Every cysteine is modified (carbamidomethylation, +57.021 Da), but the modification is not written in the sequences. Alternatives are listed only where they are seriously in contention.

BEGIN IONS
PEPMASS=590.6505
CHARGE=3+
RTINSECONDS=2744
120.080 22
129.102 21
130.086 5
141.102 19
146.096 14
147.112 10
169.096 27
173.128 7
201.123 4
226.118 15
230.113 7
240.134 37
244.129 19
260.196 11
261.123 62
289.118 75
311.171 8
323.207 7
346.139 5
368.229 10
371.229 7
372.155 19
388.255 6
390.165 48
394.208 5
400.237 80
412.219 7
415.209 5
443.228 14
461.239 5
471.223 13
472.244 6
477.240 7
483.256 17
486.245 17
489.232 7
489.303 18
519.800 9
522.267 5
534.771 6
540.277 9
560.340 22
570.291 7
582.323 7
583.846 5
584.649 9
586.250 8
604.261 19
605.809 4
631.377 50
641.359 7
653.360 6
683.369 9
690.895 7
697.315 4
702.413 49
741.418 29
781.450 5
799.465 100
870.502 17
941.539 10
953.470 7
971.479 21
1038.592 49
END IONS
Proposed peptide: [Delta:H(2)C(2)]-FDTVDKPAAPAAATQLK
Posterior probability: 85%
Lower-ranked matches: none found
Modifications: an acetaldehyde adduct on the N-terminus | Error: -3.5 ppm | Intensity explained: 91% | Bonds covered: 15 of 16 | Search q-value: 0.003 | Organism: Methanococcus maripaludis | Residues whose order the peaks leave open: F1-D2
Peak labels: 147.112 y1+, 260.196 y2+, 388.255 y3+, 489.303 y4+, 560.340 y5+, 631.377 y6+, 702.413 y7+, 799.465 y8+, 400.237 y8++, 870.502 y9+, 941.539 y10+, 1038.592 y11+, 519.800 y11++, 583.846 y12++, 641.359 y13++, 690.895 y14++, 741.418 y15++, 289.118 b2+, 390.165 b3+, 489.232 b4+, 604.261 b5+, 415.209 b7++, 971.479 b9+, 486.245 b9++, 534.771 b10++, 570.291 b11++, 605.809 b12++, 129.102 y1-H2O+, 130.086 y1-NH3+, 371.229 y3-NH3+, 781.450 y8-H2O+, 372.155 b3-H2O+, 471.223 b4-H2O+, 586.250 b5-H2O+, 953.470 b9-H2O+, 477.240 b9-H2O++, 146.096 a1+, 261.123 a2+, 461.239 a4+, 584.649 precursor-H2O+++, 141.102 int PA-CO, 169.096 int PA, 173.128 int TV-CO, 201.123 int TV, 230.113 int TQ, 240.134 int PAA, 244.129 int DK, 311.171 int AAPA, 368.229 int KPAA, 412.219 int DKPA, 540.277 int PAAATQ, 120.080 Imm-F

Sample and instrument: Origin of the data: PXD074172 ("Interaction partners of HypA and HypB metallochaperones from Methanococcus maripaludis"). The sample under study is from Methanococcus maripaludis. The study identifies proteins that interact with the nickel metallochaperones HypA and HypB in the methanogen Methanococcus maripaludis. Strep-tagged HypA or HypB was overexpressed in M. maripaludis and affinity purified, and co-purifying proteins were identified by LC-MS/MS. Protease: trypsin. Source instrument: Orbitrap Fusion Lumos.